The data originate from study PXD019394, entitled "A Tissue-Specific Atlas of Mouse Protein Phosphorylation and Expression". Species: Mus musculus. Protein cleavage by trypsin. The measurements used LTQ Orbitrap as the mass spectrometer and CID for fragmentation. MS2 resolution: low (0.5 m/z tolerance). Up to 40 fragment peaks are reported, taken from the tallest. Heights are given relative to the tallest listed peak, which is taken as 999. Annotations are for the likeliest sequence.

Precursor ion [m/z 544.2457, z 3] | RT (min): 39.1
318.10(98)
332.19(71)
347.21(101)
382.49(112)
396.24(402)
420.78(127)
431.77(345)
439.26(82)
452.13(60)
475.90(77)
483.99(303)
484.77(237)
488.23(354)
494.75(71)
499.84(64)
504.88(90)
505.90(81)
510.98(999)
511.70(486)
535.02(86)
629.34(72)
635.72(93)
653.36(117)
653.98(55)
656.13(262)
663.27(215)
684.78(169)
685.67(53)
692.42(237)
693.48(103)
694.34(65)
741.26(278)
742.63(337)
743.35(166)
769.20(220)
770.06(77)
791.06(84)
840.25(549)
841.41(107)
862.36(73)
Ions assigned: 840.25 [y7] | 511.70 [precursor-H3PO4+++] | 396.24 [b6++] | 488.23 [b8++] | 431.77 [b7++] | 742.63 [b12++] | 656.13 [y5] | 769.20 [y6] | 663.27 [b5] | 420.78 [y7++] | 382.49 [b7-H3PO4++] | 841.41 [y7 13C] | 347.21 [b6-H3PO4++] | 791.06 [b6] | 439.26 [b8-H3PO4++] | 770.06 [y6 13C] | 862.36 [b7] | 629.34 [b11-H3PO4++] | 332.19 [b5++] | 452.13 [b4-H3PO4]
Peptide call: S(+79.97)REPLQAINS(+79.97)VEK
ID confidence: 0.99
Other candidates: n/a
Modifications: phosphorylation on S1 and phosphorylation on S10 | Chemical formula: C62H109N19O28P2 | Calculated monoisotopic mass: 1629.7165 Da | Intensity explained: 55% | Bonds covered: 5 of 12 | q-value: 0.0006 | Organism: Mus musculus | Neutral mass: 1629.715 Da